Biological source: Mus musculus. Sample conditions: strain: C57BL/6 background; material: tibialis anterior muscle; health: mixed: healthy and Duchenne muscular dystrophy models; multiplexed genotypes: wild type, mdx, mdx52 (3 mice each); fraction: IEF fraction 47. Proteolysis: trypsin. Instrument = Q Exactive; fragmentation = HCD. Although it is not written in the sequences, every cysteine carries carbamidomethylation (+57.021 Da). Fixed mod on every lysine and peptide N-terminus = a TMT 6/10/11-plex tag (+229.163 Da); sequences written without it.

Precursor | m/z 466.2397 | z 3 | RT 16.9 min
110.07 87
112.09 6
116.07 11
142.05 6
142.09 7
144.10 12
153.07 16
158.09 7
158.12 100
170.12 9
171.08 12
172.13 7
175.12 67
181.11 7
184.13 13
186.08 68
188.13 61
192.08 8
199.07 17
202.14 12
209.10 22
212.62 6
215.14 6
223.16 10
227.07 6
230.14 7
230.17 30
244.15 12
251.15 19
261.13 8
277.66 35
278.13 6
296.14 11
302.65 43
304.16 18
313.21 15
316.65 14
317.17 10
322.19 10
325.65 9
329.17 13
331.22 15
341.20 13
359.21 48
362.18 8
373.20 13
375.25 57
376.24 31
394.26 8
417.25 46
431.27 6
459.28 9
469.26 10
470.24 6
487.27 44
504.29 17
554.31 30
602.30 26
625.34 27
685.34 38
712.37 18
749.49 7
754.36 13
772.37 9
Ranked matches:
1. EQDT[Dehydrated]SAHLER (0.70)
2. EQD[Dehydrated]TSAHLER (0.10)
3. EQDTS[Dehydrated]AHLER (0.05)
Same sequence; the site is what is uncertain.
Precursor neutral mass: 1395.697 Da
Fragment assignments for the first candidate:
mz,ion
175.12,y1
304.16,y2
417.25,y3
554.31,y4
277.66,y4++
625.34,y5
712.37,y6
359.21,b1
487.27,b2
602.30,b3
685.34,b4
772.37,b5
158.09,y1-NH3
469.26,b2-H2O
470.24,b2-NH3
754.36,b5-H2O
331.22,a1
459.28,a2
153.07,T[Dehydrated]S-H2O internal
171.08,T[Dehydrated]S internal
181.11,AH-CO internal
199.07,DT[Dehydrated] internal
209.10,AH internal
223.16,HL-CO internal
251.15,HL internal
278.13,SAH-H2O internal
296.14,SAH internal
322.19,AHL internal
110.07,Imm-H
112.09,Imm-R-NH3
230.17,cleaved tag